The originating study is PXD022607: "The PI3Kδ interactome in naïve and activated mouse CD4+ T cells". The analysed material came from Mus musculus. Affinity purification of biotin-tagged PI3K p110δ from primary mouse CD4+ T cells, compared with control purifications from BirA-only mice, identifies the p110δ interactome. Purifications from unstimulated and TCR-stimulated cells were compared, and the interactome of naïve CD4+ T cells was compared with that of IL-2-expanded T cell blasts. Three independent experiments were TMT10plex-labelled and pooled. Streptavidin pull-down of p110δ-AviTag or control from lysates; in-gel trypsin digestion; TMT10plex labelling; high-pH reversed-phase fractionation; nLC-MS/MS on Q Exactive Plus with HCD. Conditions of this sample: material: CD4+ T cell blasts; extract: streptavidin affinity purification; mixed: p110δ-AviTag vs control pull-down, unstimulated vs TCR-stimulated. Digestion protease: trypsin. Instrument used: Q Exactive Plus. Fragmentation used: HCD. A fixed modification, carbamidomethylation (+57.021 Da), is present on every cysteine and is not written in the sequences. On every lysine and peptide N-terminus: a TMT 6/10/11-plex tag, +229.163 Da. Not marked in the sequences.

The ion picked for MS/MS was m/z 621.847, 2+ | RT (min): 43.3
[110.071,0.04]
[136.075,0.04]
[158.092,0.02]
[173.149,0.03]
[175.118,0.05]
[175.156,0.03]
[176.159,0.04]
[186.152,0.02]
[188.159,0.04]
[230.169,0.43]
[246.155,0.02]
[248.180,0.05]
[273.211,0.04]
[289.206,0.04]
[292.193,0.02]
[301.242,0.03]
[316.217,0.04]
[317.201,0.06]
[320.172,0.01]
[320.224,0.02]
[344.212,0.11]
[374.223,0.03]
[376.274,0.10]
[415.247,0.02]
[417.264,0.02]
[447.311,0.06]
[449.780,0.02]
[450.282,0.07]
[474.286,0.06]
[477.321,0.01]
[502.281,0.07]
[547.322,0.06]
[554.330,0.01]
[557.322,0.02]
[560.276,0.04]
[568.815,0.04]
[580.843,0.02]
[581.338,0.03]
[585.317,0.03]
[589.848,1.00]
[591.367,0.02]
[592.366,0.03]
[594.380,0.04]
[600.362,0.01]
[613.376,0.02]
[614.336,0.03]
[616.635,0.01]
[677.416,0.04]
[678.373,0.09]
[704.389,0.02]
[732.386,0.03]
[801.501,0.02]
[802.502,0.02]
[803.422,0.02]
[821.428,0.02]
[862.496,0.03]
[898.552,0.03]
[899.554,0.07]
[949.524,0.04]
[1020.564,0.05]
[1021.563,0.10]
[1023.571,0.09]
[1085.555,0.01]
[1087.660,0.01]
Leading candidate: SGQM[Oxidation]FAK - 0.90
Matched intensity: 55%
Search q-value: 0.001
Protein: A-kinase anchor protein 13 (Akap13, E9Q394)
Location: 2181-2187
Observed mass: 1241.679 Da
Stretches of unproven order: none
Fragment annotation: precursor-CH4SO(2+) = 589.848, intact tag = 230.169, y(1) = 376.274, b(3) = 502.281, b(1) = 317.201, y(2) = 447.311, a(3) = 474.286, a(1) = 289.206, y(3) = 594.380, y(4)-CH4SO = 677.416, b(5)-CH4SO = 732.386, b(2) = 374.223, y(6)-CH4SO = 862.496, b(4)-CH4SO = 585.317, b(6)-CH4SO = 803.422